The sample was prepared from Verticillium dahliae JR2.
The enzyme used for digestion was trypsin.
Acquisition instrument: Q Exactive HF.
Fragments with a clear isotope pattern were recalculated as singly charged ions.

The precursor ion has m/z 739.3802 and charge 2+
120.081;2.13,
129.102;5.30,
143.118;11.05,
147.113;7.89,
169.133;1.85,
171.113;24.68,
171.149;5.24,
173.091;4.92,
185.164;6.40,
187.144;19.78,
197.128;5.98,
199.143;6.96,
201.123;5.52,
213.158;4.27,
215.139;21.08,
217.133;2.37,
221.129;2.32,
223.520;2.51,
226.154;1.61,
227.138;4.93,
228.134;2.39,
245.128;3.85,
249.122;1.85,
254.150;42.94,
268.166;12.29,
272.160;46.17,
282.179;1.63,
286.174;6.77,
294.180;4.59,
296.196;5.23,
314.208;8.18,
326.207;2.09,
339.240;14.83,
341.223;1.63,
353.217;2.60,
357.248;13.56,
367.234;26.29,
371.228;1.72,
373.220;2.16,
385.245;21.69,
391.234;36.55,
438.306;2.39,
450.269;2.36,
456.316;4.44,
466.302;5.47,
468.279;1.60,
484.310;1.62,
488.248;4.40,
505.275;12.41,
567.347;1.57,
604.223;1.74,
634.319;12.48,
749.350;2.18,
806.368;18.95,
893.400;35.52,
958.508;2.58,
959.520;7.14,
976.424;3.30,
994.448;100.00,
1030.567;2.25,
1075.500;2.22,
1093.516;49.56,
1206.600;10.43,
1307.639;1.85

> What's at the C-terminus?
K, that is, lysine.

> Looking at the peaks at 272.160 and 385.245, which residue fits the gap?
The residue mass of leucine or isoleucine (L/I) is 113.084, which matches the gap of 113.085.

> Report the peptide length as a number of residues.
Its length is 14 residues.

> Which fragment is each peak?
147.113 [y1], 294.180 [y2], 391.234 [y3], 505.275 [y4], 634.319 [y5], 749.350 [y6], 806.368 [y7], 893.400 [y8], 994.448 [y9], 1093.516 [y10], 1206.600 [y11], 1307.639 [y12], 171.113 [b2], 272.160 [b3], 385.245 [b4], 484.310 [b5], 129.102 [y1-H2O], 488.248 [y4-NH3], 1075.500 [y10-H2O], 254.150 [b3-H2O], 367.234 [b4-H2O], 466.302 [b5-H2O], 567.347 [b6-H2O], 143.118 [a2], 357.248 [a4], 456.316 [a5], 173.091 [internal AT], 185.164 [internal LV-CO], 187.144 [internal TL-CO], 197.128 [internal TL-H2O], 201.123 [internal VT], 213.158 [internal LV], 215.139 [internal TL], 217.133 [internal PF-CO], 245.128 [internal PF], 268.166 [internal ATL-H2O], 286.174 [internal ATL], 296.196 [internal TLV-H2O], 314.208 [internal TLV], 120.081 [immonium F]

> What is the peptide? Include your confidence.
VATLVTSGDENPFK (near certain)

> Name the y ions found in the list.
y1, y2, y3, y4, y5, y6, y7, y8, y9, y10, y11 and y12.